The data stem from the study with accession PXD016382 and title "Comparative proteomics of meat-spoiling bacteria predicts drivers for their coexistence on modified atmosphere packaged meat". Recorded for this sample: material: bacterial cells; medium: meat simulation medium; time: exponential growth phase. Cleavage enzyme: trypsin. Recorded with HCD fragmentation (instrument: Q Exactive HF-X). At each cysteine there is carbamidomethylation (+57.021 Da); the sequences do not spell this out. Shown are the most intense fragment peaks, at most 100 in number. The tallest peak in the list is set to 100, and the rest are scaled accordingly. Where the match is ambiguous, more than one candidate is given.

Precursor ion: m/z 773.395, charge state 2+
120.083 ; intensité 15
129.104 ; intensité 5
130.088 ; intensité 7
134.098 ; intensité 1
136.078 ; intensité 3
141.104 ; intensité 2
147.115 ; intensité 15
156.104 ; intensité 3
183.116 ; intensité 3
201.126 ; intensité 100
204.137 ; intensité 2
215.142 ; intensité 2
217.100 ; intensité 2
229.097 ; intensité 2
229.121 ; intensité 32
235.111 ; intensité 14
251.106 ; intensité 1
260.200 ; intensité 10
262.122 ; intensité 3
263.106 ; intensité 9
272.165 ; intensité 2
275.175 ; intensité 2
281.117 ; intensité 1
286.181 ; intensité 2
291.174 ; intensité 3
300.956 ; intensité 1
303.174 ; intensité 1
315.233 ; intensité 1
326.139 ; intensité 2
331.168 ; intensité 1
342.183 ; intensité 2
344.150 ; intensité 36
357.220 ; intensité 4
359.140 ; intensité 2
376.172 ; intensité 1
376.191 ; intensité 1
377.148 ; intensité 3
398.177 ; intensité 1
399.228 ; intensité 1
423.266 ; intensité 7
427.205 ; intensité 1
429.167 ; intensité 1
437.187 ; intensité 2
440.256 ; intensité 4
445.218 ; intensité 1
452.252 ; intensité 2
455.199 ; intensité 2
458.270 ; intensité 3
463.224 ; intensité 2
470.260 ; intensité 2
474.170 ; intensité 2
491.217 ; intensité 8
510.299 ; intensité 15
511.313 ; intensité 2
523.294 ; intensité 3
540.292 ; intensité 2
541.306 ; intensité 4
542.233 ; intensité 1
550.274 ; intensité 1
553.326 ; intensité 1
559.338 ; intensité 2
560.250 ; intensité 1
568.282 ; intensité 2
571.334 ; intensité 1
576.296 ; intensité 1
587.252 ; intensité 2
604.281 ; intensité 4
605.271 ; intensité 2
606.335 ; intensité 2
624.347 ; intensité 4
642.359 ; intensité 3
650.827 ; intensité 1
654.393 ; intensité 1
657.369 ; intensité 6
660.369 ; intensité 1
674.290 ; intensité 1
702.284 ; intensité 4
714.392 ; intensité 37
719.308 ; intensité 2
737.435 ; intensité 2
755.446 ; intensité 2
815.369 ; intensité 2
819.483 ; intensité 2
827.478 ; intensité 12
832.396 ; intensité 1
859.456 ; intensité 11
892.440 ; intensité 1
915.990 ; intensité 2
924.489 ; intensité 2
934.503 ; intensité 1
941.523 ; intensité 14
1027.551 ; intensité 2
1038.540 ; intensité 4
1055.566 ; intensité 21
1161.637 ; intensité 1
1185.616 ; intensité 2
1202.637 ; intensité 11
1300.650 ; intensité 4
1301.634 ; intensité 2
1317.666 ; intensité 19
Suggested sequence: DIDFNNLGFSYIK
Reliability: 99%
Next best: none found
Modified residues: none; Intensity explained: 78%; Bonds covered: 11 of 12; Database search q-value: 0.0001; Protein match: Branched-chain-amino-acid aminotransferase (ilvE, A0A1D2K8Z0); Species: Brochothrix thermosphacta; Measured neutral mass: 1544.775 Da; Residues whose order the peaks leave open: D1-I2
Peak identities:
- 201.126: a(2)
- 714.392: y(6)
- 344.150: b(3)
- 229.121: b(2)
- 1055.566: y(9)
- 1317.666: y(11)
- 120.083: immonium F
- 147.115: y(1)
- 510.299: y(4)
- 941.523: y(8)
- 235.111: int FS
- 827.478: y(7)
- 1202.637: y(10)
- 260.200: y(2)
- 263.106: int DF
- 491.217: b(4)
- 130.088: y(1)-NH3
- 423.266: y(3)
- 657.369: y(5)
- 129.104: y(1)-H2O
- 1038.540: y(9)-NH3
- 1300.650: y(11)-NH3
- 702.284: b(6)-NH3
- 136.078: immonium Y
- 262.122: int FN
- 377.148: int DFN
- 229.097: int NN
- 719.308: b(6)
- 587.252: b(5)-H2O
- 815.369: b(7)-NH3
- 326.139: b(3)-H2O
- 463.224: a(4)
- 924.489: y(8)-NH3
- 455.199: int GFSY
- 217.100: int FS-H2O
- 342.183: int NNL
- 1185.616: y(10)-NH3
- 832.396: b(7)
- 650.827: y(11)-NH3++
- 251.106: int SY
- 398.177: int FSY
- 376.191: int IDF